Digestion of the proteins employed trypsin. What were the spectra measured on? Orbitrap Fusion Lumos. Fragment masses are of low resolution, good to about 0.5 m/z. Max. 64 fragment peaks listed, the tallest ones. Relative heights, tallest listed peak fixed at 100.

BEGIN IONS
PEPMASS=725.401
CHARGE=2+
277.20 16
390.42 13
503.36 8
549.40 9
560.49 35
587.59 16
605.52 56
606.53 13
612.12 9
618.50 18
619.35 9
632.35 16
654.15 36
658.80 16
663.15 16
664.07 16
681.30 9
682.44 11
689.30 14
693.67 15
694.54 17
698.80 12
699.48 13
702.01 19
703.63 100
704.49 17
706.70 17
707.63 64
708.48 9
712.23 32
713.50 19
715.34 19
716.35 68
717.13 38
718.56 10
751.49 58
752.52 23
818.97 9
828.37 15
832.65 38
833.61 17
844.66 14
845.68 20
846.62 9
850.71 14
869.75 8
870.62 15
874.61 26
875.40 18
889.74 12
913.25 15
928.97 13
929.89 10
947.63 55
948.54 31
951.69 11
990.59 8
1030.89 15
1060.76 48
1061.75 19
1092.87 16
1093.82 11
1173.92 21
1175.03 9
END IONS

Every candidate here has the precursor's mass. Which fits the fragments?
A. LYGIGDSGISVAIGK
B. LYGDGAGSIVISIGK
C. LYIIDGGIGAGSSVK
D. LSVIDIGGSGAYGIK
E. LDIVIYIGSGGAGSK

The answer is C.

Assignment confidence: 99%
Peak annotations: b_2 277.20, b_3 390.42, b_4 503.36, y_13++ or y_7-H2O 587.59, y_7 605.52, y_7 M+1 606.53, b_5 618.50, b_5 M+1 619.35, precursor-H2O++ 716.35, y_8 718.56, y_10 832.65, y_10 M+1 833.61, b_8 845.68, b_8 M+1 846.62, y_11 947.63, y_11 M+1 948.54, y_12 1060.76, y_12 M+1 1061.75, y_13 1173.92, y_13 M+1 1175.03